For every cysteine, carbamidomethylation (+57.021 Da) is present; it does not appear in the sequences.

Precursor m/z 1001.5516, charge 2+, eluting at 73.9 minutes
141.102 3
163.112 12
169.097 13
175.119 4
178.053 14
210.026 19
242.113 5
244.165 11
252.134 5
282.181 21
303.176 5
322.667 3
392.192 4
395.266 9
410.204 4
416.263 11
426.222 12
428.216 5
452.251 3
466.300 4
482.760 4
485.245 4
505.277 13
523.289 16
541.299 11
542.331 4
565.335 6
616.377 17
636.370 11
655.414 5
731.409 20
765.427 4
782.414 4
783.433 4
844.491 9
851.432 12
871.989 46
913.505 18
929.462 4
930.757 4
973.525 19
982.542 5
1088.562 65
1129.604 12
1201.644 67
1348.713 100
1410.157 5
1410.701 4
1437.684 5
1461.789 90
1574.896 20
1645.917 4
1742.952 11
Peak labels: 175.12 -> y1 +R, 303.18 -> y3 +GA, 416.26 -> y4 +L, 616.38 -> y6 +SI, 731.41 -> y7 +D, 844.49 -> y8 +I, 973.53 -> y9 +E, 1088.56 -> y10 +D, 1201.64 -> y11 +L, 1348.71 -> y12 +F, 1461.79 -> y13 +L, 1574.90 -> y14 +I, 1645.92 -> y15 +A, 1742.95 -> y16 +P, 871.99 -> y16 2+, 428.22 -> b5, 541.30 -> b6 +I, 913.51 -> y17-H2O 2+, 242.11 -> b3-H2O, 410.20 -> b5-H2O, 523.29 -> b6-H2O, 636.37 -> b7-H2O, 783.43 -> b8-H2O, 141.10 -> int. PA-CO, 169.10 -> int. PA, 282.18 -> int. PAI, 395.27 -> int. PAIL, 542.33 -> int. PAILF
Call: ASTPAILFLDEIDSILGAR 0.99
PTMs: none
Theoretical neutral mass: 2001.0783 Da
Error: +5.2 ppm
Share of listed intensity explained: 78%
Bonds covered: 14 of 18
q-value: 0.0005
Source protein: ATPase family gene 2 protein homolog B (AFG2B, Q9BVQ7)
Protein positions: 555-573
Organism: Homo sapiens
Observed mass: 2001.089 Da

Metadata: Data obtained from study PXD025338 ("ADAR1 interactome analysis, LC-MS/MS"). In terms of species, the sample is from Homo sapiens. Recorded for this sample: strain: HEK-293T; material: cells. Proteolytic enzyme: trypsin. How were the spectra acquired? On Q Exactive, using HCD.